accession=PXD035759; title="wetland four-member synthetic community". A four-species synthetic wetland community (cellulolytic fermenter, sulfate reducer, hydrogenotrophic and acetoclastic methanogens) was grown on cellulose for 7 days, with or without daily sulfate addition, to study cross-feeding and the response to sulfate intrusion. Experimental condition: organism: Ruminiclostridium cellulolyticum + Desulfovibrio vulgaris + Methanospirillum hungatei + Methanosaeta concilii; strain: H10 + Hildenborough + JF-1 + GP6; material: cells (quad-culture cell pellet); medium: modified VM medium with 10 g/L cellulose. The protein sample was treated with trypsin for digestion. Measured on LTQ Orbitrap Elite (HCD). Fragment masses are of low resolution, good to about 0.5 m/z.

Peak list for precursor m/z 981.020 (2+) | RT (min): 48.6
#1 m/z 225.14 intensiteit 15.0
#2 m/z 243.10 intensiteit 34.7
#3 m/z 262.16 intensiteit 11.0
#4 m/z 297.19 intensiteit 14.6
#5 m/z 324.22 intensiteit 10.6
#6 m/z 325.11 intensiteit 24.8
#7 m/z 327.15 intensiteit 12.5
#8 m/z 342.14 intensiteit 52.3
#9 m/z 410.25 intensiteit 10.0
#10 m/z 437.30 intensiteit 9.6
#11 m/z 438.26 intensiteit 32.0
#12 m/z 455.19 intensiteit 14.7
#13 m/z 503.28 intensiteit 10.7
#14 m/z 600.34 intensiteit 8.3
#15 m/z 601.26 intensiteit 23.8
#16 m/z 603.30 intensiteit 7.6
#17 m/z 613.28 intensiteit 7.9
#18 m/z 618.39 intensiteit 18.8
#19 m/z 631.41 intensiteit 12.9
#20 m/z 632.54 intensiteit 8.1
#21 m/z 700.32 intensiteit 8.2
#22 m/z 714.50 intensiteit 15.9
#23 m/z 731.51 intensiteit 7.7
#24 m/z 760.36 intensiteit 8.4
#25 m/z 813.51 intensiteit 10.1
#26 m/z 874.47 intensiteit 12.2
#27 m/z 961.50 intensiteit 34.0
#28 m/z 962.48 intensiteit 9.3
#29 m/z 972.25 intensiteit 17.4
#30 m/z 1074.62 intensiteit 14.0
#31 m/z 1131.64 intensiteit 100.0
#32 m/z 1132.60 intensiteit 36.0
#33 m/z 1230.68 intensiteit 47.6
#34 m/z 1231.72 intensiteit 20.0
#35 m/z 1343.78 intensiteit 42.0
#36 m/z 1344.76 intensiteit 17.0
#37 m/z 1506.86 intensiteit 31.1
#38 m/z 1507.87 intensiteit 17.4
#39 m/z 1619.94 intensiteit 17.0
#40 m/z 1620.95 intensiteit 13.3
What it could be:
1) QNVLYLVGLSNEQQIDK: high
Mods: none | Explained intensity: 93% | Taxon: Ruminiclostridium cellulolyticum | Observed mass: 1960.025 Da | Stretches of unproven order: Q1-N2, Q14-I15, D16-K17
Ions assigned: 225.14 is b2-H2O | 243.10 is b2 | 262.16 is y2 | 324.22 is b3-H2O | 325.11 is b3-NH3 | 342.14 is b3 | 437.30 is b4-H2O | 438.26 is b4-NH3 | 455.19 is b4 | 503.28 is y4 | 600.34 is b5-H2O | 601.26 is b5-NH3 | 613.28 is y5-H2O | 618.39 is b5 | 631.41 is y5 | 714.50 is b6-NH3 | 731.51 is b6 | 760.36 is y6 | 813.51 is b7-NH3 | 874.47 is y7 | 961.50 is y8 | 962.48 is y8 13C | 972.25 is prec-H2O++ | 1074.62 is y9 | 1131.64 is y10 | 1132.60 is y10 13C | 1230.68 is y11 | 1231.72 is y11 13C | 1343.78 is y12 | 1344.76 is y12 13C | 1506.86 is y13 | 1507.87 is y13 13C | 1619.94 is y14 | 1620.95 is y14 13C